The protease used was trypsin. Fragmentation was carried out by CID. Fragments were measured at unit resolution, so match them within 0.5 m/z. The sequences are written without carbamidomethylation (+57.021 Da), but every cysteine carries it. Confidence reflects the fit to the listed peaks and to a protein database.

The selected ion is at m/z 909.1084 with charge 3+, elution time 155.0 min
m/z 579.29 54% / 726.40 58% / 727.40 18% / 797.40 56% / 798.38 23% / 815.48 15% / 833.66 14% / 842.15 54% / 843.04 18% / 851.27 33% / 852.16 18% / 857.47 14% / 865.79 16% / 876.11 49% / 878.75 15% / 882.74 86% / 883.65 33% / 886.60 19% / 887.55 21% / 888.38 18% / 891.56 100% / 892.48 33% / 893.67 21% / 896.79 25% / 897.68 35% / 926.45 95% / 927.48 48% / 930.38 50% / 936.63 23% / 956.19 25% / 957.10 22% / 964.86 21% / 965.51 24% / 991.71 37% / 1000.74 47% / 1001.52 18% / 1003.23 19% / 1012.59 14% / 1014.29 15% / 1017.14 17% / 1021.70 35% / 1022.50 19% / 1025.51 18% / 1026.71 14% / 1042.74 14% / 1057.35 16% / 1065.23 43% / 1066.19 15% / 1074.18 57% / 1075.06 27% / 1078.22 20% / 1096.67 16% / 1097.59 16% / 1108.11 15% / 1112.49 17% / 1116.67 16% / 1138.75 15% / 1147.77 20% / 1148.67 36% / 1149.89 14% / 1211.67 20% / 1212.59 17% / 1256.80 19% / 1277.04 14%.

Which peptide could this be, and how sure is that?
NVVEELGIDKWNTDSVEAFFQER
Confidence: 99%

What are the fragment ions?
579.29 y_4; 726.40 y_5; 727.40 y_5 isotope; 797.40 y_6; 798.38 y_6 isotope; 851.27 b_15(2+); 926.45 y_7; 927.48 y_7 isotope; 936.63 y_15(2+); 1000.74 b_18(2+); 1021.70 y_17(2+); 1025.51 y_8; 1074.18 b_19(2+); 1078.22 y_18(2+); 1112.49 y_9; 1147.77 b_20(2+); 1211.67 b_21(2+); 1256.80 y_21(2+)

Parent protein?
Selenoprotein F (A0A8W8HTR2), residues 40 to 62.

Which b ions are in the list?
b15, b18, b19, b20 and b21.

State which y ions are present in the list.
y4, y5, y6, y7, y8, y9, y15, y17, y18 and y21.